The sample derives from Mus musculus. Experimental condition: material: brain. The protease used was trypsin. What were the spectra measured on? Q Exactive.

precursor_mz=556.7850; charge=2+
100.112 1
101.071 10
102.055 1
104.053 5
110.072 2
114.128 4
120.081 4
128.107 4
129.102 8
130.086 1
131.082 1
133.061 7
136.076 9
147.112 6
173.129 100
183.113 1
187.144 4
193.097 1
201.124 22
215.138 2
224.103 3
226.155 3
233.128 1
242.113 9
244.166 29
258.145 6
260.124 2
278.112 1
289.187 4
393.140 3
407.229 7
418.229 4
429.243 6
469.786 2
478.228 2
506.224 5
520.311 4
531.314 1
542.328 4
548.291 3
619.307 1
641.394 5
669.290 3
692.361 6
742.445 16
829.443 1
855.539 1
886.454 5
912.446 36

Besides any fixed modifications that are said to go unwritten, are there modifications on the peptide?
None to report.

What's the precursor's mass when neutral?
By the relation M = (m/z − 1.00728) × 2, M is 1111.555 Da.

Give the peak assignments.
129.102 (y1-18), 130.086 (y1-17), 136.076 (Y immonium), 147.112 (y1), 173.129 (a2), 183.113 (b2-18), 201.124 (b2), 226.155 (y2-18), 244.166 (y2), 258.145 (b3), 278.112 (GYG internal), 393.140 (GYGD internal), 407.229 (y3), 478.228 (b5), 520.311 (y4), 692.361 (y6), 912.446 (y8)

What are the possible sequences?
* TVGYGDIYPK: 99%

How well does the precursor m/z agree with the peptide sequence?
m/z (calc) = 556.7848; error = +0.4 ppm.

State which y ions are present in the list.
y1, y2, y3, y4, y6 and y8.

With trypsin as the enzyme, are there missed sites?
None were missed.